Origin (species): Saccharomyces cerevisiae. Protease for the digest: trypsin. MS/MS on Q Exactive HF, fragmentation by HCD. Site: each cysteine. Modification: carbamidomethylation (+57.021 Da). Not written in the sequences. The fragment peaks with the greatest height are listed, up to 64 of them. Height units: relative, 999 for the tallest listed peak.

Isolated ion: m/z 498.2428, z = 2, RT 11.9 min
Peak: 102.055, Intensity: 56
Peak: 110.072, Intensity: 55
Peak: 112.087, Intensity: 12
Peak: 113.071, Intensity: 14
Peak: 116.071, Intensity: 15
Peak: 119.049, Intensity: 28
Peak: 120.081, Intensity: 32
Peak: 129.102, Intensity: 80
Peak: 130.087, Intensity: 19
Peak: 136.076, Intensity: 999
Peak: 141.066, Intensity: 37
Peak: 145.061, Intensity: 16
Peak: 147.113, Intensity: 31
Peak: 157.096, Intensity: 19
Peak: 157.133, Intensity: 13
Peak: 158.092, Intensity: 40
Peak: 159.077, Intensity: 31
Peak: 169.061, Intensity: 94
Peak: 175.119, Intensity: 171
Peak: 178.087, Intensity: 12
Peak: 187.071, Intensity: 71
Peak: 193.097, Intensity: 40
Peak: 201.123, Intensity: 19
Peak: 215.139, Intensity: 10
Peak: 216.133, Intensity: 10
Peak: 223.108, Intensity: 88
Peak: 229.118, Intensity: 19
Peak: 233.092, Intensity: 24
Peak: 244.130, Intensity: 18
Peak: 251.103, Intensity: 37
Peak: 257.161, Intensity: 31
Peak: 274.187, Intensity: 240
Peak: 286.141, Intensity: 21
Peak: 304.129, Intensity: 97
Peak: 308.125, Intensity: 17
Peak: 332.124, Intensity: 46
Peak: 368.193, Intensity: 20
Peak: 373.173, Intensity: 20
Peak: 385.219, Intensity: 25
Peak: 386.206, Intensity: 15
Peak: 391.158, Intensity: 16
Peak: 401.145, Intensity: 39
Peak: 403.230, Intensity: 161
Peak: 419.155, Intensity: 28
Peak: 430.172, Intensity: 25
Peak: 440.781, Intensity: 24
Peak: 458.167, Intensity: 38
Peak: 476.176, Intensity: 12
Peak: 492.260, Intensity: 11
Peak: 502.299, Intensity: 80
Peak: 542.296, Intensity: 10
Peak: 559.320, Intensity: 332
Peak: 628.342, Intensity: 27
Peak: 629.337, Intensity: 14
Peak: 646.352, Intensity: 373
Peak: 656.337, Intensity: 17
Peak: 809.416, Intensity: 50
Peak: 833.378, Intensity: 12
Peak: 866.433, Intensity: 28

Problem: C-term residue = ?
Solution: Arginine, i.e. R.

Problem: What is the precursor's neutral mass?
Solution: First m/z − 1.00728, then × 2: 994.471 Da.

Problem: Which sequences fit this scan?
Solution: EGYSGVEVR
Estimated confidence: secure, 99%
Not ruled out: n/a

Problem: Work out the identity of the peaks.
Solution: 136.076: imm Y, 646.352: y6, 559.320: y5, 274.187: y2, 175.119: y1, 403.230: y3, 169.061: b2-H2O, 223.108: internal YS-CO, 129.102: internal GV-CO, 502.299: y4, 187.071: b2, 102.055: a1, 809.416: y7, 332.124: b3-H2O, 158.092: y1-NH3, 251.103: internal YS, 257.161: y2-NH3, 159.077: a2, 866.433: y8, 419.155: b4-H2O, 628.342: y6-H2O, 385.219: y3-H2O, 233.092: internal YS-H2O, 286.141: internal GVE, 373.173: internal SGVE, 229.118: internal VE, 157.096: internal GV, 201.123: internal VE-CO, 244.130: internal SGV, 308.125: internal GYS, 145.061: internal SG, 386.206: y3-NH3, 476.176: b5-H2O, 112.087: imm R-NH3, 542.296: y5-NH3

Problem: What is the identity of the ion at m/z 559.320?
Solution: The peak at m/z 559.320 is the ion y5, which here means the last 5 residues (GVEVR), charge 1+.